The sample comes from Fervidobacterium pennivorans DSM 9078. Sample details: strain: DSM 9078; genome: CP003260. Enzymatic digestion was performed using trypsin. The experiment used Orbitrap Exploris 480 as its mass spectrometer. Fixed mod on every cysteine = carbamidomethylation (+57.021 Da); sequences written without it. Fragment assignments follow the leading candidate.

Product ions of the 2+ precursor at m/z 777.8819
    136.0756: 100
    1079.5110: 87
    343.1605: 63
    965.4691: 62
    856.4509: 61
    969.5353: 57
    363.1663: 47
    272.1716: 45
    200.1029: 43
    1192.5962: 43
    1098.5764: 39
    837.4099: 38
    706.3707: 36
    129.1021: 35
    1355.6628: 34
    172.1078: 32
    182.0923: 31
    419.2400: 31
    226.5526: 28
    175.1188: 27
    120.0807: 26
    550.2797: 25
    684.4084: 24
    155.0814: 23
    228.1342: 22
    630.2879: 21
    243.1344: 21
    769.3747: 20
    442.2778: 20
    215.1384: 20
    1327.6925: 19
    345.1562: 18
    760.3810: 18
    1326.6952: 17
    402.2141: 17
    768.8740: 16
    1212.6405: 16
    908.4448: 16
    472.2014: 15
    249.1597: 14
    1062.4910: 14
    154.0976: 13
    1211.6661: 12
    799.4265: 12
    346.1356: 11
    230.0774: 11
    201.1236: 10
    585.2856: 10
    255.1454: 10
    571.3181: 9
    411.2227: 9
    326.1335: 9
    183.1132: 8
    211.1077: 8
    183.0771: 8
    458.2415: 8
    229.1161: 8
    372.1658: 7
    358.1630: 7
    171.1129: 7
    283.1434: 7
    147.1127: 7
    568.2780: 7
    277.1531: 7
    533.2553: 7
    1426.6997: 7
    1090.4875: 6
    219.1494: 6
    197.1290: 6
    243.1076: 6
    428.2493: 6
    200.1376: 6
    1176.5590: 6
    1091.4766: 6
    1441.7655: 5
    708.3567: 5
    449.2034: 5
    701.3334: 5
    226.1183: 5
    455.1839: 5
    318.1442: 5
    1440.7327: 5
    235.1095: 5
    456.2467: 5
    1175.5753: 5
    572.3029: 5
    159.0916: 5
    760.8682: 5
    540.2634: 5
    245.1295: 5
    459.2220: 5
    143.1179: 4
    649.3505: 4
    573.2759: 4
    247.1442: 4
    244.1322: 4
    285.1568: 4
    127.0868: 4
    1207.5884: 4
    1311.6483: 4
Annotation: y1 +R (175.1188), y3 +PF (419.2400), y4 +M (550.2797), y5 +V (649.3505), y6 +G (706.3707), y7 +M (837.4099), y8 +A (908.4448), y9 +G (965.4691), y10 +N (1079.5110), y10++ (540.2634), y11 +L (1192.5962), y12 +Y (1355.6628), y13 +A (1426.6997), b2 +QA (200.1029), b3 +Y (363.1663), y3-NH3 (402.2141), y4-NH3 (533.2553), y10-NH3 (1062.4910), y11-NH3 (1175.5753), b2-H2O (182.0923), b2-NH3 (183.0771), b3-H2O (345.1562), b3-NH3 (346.1356), b4-H2O (458.2415), b4-NH3 (459.2220), b6-NH3 (630.2879), a2 (172.1078), p-H2O++ (768.8740), p-NH3++ (769.3747), int(LN-CO) (200.1376), int(LN) (228.1342), int(AY) (235.1095), int(NGA) (243.1076), int(PF) (245.1295), int(YL-CO) (249.1597), int(YL) (277.1531), int(LNG) (285.1568), imm F (120.0807), imm Y (136.0756)
Sequence: QAYLNGAMGVMPFR 95%
Modifications: none
Calculated mass: 1553.7483 Da
Precursor error: +0.6 ppm
Share of listed intensity explained: 53%
Order not fixed by the main ion series: P12-F13